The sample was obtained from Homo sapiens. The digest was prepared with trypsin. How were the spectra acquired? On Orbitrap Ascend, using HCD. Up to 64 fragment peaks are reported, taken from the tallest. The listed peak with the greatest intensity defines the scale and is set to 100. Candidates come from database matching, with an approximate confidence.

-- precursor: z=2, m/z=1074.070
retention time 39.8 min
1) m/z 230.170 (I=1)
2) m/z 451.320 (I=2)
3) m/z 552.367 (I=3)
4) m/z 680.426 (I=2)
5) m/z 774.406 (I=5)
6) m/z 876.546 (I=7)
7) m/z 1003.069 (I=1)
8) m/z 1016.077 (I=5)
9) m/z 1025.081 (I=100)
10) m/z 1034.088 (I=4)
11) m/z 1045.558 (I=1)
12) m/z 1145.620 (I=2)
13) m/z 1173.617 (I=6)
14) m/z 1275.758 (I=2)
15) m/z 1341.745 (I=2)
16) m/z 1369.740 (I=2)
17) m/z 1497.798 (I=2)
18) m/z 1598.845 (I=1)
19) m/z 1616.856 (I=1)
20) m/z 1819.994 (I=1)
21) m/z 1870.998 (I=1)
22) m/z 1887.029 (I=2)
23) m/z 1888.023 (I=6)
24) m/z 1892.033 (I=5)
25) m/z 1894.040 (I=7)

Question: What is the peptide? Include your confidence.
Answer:
  (tmtpro)-S(ph)REDLSAQPVQTK(tmtpro) (secure)

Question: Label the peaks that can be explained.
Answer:
y1: 451.320
y2: 552.367
y3: 680.426
y5: 876.546
y9: 1275.758
b4-H3PO4: 774.406
b7-H3PO4: 1045.558
b8-H3PO4: 1173.617
b10-H3PO4: 1369.740
b11-H3PO4: 1497.798
b12-H3PO4: 1598.845
parent-H3PO4²⁺: 1025.081

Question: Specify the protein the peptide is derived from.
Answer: Tight junction protein 1 (TJP1, Q07157), residues 617 to 629.

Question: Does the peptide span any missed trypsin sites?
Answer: 1 in total, after R2.